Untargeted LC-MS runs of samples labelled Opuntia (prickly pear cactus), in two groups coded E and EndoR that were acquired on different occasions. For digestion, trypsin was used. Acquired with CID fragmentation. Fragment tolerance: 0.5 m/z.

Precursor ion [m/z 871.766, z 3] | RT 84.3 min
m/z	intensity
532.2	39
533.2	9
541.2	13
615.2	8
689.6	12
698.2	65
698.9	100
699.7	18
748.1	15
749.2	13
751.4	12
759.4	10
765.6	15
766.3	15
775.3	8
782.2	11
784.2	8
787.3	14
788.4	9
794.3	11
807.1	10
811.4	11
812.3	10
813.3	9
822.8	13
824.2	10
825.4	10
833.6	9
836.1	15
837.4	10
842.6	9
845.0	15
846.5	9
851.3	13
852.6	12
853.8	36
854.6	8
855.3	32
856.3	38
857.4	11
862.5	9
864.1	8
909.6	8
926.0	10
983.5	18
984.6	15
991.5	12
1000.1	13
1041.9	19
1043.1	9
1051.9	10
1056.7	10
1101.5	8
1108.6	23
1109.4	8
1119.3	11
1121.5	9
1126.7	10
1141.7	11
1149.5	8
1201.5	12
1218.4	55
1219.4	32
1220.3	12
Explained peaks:
- y13²⁺, 698.9
- b11, 1218.4
- y5, 532.2
- y8, 855.3
- b11 M+1, 1219.4
- y9, 983.5
- b14²⁺, 766.3
- y14²⁺, 748.1
- y19²⁺, 1000.1
- b10, 1119.3
- y20²⁺, 1056.7
- y5 M+1, 533.2
- b5, 615.2
- b10-H2O, 1101.5
- y21²⁺, 1149.5
What it could be:
1. DAEWINDFGAVPESVQPLLSPNSK: 90%
Formula: C117H177N29O39 | Calculated monoisotopic mass: 2612.2758 Da | Backbone bonds with an ion: 9 of 23 | Neutral mass: 2612.276 Da